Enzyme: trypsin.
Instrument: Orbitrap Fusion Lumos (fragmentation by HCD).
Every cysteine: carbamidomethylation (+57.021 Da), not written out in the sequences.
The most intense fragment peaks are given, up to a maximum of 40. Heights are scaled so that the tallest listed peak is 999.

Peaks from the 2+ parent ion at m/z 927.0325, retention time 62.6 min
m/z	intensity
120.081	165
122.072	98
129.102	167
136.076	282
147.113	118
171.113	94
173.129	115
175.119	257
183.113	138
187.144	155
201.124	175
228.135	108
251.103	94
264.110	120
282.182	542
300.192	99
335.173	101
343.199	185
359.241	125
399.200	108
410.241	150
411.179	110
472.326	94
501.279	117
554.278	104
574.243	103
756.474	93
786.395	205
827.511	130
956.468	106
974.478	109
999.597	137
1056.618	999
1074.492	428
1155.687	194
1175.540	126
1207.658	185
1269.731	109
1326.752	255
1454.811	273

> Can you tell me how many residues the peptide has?
Residue count: 20.

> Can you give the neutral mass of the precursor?
Neutral mass = 2 × (m/z − 1.00728) = 1852.050 Da.

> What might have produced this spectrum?
VTVVGAGNVGATAANVIALR
ID confidence: 0.99

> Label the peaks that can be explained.
1056.618: y_11; 282.182: b_3-H2O; 1454.811: y_16; 175.119: y_1; 1326.752: y_14; 1155.687: y_12; 201.124: b_2; 183.113: b_2-H2O; 999.597: y_10; 827.511: y_8; 359.241: y_3; 173.129: a_2; 1269.731: y_13; 228.135: internal-VGA; 300.192: b_3; 472.326: y_4; 756.474: y_7

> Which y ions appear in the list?
y1, y3, y4, y7, y8, y10, y11, y12, y13, y14 and y16.